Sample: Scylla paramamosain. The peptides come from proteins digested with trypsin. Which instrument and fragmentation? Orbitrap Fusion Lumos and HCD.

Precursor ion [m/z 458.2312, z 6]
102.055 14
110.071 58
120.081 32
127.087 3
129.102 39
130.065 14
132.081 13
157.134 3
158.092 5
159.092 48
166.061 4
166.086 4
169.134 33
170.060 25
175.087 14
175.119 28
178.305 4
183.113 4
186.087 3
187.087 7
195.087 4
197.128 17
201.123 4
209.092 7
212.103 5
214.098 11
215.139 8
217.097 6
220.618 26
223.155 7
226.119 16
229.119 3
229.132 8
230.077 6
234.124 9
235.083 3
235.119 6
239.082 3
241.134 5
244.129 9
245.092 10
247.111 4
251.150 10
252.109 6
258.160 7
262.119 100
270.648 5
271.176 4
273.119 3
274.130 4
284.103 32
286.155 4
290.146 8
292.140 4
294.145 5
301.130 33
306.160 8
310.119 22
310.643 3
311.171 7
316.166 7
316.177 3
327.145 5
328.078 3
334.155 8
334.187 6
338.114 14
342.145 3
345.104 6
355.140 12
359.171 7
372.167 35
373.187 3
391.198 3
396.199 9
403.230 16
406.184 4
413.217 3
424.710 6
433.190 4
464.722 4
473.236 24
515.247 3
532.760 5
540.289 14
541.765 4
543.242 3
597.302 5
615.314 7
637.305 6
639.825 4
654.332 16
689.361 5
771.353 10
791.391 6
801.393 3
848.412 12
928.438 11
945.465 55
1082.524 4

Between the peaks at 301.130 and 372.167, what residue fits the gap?
The difference is 71.037, which corresponds to alanine (A), residue mass 71.037.

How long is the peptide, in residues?
22 amino acid residues.

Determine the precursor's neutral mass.
It comes to 2743.344 Da, via (m/z − 1.00728) × 6.

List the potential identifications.
WNAIELDKFWVM(+15.99)LHPGHNHLDR
P(correct): 0.99

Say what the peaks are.
175.119 (y1) | 290.146 (y2) | 403.230 (y3) | 540.289 (y4) | 270.648 (y4 2+) | 654.332 (y5) | 791.391 (y6) | 396.199 (y6 2+) | 848.412 (y7) | 424.710 (y7 2+) | 945.465 (y8) | 473.236 (y8 2+) | 1082.524 (y9) | 541.765 (y9 2+) | 301.130 (b2) | 372.167 (b3) | 158.092 (y1-NH3) | 273.119 (y2-NH3) | 637.305 (y5-NH3) | 928.438 (y8-NH3) | 464.722 (y8-NH3 2+) | 532.760 (y9-H2O 2+) | 284.103 (b2-NH3) | 355.140 (b3-NH3) | 186.087 (int NA) | 195.087 (int GH) | 201.123 (int LD-CO) | 223.155 (int LH-CO) | 229.119 (int LD) | 235.119 (int HP) | 244.129 (int DK) | 247.111 (int VM(+15.99)) | 251.150 (int LH) | 252.109 (int HN) | 258.160 (int WV-CO) | 286.155 (int WV) | 292.140 (int HPG) | 306.160 (int FW-CO) | 334.155 (int FW) | 391.198 (int DKF) | 406.184 (int PGHN) | 433.190 (int WVM(+15.99)) | 543.242 (int PGHNH) | 102.055 (E immonium) | 110.071 (H immonium) | 120.081 (F immonium) | 159.092 (W immonium)

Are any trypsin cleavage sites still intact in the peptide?
1, after K8.

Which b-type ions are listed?
b2 and b3.